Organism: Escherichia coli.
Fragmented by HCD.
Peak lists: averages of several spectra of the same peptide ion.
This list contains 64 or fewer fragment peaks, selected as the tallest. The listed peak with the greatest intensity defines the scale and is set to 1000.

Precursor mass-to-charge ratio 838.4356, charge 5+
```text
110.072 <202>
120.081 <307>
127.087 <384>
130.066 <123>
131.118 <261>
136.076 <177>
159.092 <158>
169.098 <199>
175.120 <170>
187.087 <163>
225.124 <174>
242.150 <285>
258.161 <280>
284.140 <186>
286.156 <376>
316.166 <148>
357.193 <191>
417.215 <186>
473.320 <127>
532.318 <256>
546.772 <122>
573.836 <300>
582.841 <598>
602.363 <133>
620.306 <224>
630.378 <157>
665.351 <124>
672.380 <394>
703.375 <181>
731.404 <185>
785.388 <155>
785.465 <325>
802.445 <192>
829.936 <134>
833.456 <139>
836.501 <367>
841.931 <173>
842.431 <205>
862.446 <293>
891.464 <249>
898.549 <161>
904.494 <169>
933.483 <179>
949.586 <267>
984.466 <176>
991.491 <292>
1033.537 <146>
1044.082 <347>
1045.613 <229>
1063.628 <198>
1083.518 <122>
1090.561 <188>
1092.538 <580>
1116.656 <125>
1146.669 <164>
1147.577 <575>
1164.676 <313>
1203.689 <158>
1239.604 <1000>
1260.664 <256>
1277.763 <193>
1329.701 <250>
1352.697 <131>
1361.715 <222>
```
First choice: VWAVGADRDYSFLVMDYLPPRPLDAHSAFILGQQIAR
Match probability: 0.90
Next best: none in contention
Modifications: none
Chemical formula: C193H291N51O52S
Bond coverage: 10 of 36
Protein: Probable ketoamine kinase YniA (yniA, P77739)
Protein positions: 76-112
Protein's organism: Escherichia coli
Peak assignments:
y(6) 672.38
b(2) 286.16
y(19)²⁺ 1044.08
y(7) 785.47
F immonium 120.08
a(2) 258.16
y(9) 1045.61
H immonium 110.07
b(3) 357.19
Y immonium 136.08
y(1) 175.12
y(8) 898.55
y(11) 1203.69
W immonium 159.09
y(10) 1116.66